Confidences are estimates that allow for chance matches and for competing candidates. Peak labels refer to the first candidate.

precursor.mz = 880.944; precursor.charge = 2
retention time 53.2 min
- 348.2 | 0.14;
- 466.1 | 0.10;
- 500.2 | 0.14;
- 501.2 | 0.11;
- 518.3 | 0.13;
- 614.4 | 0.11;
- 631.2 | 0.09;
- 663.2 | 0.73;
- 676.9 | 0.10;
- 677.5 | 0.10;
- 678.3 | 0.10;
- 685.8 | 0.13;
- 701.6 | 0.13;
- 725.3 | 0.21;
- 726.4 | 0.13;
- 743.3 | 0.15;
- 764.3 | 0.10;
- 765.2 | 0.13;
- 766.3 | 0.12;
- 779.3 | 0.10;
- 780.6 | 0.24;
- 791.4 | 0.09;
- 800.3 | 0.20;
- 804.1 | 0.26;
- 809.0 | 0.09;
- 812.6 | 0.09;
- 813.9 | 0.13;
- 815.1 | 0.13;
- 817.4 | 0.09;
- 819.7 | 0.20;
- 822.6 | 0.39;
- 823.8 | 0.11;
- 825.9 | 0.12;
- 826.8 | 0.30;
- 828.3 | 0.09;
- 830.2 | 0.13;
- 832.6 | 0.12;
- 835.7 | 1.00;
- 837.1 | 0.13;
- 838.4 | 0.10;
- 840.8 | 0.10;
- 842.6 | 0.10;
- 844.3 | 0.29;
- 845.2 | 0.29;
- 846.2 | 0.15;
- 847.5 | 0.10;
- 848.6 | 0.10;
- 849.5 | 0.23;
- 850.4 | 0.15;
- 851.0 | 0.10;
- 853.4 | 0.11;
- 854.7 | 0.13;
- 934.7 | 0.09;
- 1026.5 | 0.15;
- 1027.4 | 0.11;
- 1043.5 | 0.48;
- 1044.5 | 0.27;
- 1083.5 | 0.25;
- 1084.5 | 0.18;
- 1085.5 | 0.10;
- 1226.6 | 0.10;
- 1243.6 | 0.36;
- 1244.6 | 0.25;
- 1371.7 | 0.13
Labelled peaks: 518.3 y5, 631.2 y6, 817.4 y8, 614.4 b5, 743.3 b6, 830.2 b7, 1043.5 b9, 1243.6 b11, 1371.7 b12, 500.2 y5-18, 725.3 b6-18, 1026.5 b9-17, 1226.6 b11-17, 800.3 y8-17 or b14^2+, 1027.4 b9-17 M+1, 1044.5 b9 M+1, 1244.6 b11 M+1
Best match: DKQNKESNVSIQLNGS
ID confidence: very high
Formula: C71H121N23O29
Monoisotopic mass: 1759.8701 Da
Explained intensity: 27%
Bond coverage: 8 of 15
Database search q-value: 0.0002
From protein: Probable glutamate--tRNA ligase, cytoplasmic (gus1, O13775)
Residues: 42-57
Organism: Schizosaccharomyces pombe
Neutral mass: 1759.873 Da

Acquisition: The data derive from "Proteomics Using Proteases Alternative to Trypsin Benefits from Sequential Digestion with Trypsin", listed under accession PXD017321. The analysed material came from Schizosaccharomyces pombe OY26. Sample details: strain: oy26; material: whole cell lysate; extract: in-gel digest with AspN. Protease: Asp-N. The instrument in this experiment was LTQ Orbitrap Elite; ions were fragmented by CID. MS2 resolution: low (0.5 m/z tolerance).